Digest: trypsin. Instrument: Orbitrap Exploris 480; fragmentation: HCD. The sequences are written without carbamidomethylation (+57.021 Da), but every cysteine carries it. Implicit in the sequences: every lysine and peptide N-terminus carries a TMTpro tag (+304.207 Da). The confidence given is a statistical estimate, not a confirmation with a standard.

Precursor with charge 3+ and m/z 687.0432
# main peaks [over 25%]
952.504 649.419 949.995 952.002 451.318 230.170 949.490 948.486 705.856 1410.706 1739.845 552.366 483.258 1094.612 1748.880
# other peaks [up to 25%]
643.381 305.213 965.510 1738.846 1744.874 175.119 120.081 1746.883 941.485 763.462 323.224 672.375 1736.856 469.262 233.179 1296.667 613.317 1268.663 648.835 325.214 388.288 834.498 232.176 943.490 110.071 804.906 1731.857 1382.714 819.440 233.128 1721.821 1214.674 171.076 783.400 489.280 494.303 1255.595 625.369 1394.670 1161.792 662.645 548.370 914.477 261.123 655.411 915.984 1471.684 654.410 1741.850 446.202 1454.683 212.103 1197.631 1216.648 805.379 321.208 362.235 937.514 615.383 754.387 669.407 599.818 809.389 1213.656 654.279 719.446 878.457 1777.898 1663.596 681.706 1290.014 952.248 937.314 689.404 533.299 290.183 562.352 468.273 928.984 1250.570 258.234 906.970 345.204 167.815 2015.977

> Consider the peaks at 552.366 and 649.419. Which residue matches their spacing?
Gap of 97.053 observed, consistent with residue mass 97.053 for proline (P).

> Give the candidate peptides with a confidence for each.
GGNRFEPYANPTK - 99%

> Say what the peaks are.
120.08 (immonium F) | 305.21 (cleaved tag) | 325.21 (y3^2+) | 345.20 (b4^2+) | 362.24 (b1) | 446.20 (internal PYAN) | 451.32 (y1) | 483.26 (b6^2+) | 533.30 (b3) | 552.37 (y2) | 613.32 (b8^2+) | 648.84 (b9^2+) | 649.42 (y3) | 672.38 (b4-17) | 689.40 (b4) | 705.86 (b10^2+) | 754.39 (b11^2+) | 763.46 (y4) | 804.91 (b12^2+) | 819.44 (b5-17) | 834.50 (y5) | 937.51 (a6) | 948.49 (b6-17) | 965.51 (b6) | 1094.61 (y7) | 1268.66 (a9) | 1296.67 (b9) | 1382.71 (a10) | 1410.71 (b10)

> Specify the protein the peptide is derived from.
Heterogeneous nuclear ribonucleoprotein M (HNRNPM, P52272), residues 57 to 69.

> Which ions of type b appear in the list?
b1, b3, b4, b6, b8, b9, b10, b11 and b12.

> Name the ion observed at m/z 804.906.
You are looking at b12^2+ at m/z 804.906, which corresponds to the first 12 residues (GGNRFEPYANPT), charge 2+.

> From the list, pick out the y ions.
y1, y2, y3, y4, y5 and y7.